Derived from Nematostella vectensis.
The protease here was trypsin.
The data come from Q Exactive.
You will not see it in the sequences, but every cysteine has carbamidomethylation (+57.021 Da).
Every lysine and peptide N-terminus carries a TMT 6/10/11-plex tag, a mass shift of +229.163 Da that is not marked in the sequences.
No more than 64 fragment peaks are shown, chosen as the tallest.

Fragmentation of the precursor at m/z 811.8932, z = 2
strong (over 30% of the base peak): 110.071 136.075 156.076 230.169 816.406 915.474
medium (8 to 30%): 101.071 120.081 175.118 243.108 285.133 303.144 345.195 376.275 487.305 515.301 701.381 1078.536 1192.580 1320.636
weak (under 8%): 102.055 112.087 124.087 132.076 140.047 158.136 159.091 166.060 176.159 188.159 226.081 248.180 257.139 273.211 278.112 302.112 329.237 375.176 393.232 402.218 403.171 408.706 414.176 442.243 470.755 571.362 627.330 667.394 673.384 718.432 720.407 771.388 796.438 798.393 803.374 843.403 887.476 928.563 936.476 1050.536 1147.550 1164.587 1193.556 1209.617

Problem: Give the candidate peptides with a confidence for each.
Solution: DGLWDVYNQFH (99%)

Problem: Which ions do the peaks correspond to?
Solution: 156.08 is y1, 303.14 is y2, 345.20 is b1, 402.22 is b2, 515.30 is b3, 701.38 is b4, 816.41 is b5, 915.47 is b6, 1078.54 is b7, 1192.58 is b8, 1320.64 is b9, 285.13 is y2-H2O, 414.18 is y3-NH3, 798.39 is b5-H2O, 487.31 is a3, 673.38 is a4, 887.48 is a6, 1050.54 is a7, 1164.59 is a8, 803.37 is prec-NH3²⁺, 243.11 is internal-NQ, 278.11 is internal-YN, 302.11 is internal-WD, 101.07 is immonium Q, 110.07 is immonium H, 120.08 is immonium F, 136.08 is immonium Y, 159.09 is immonium W, 230.17 is cleaved tag

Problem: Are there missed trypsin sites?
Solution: Zero missed sites.

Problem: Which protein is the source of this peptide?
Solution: acetyl-CoA C-acetyltransferase (NEMVEDRAFT_v1g239738, A7RPB4), residues 145 to 155.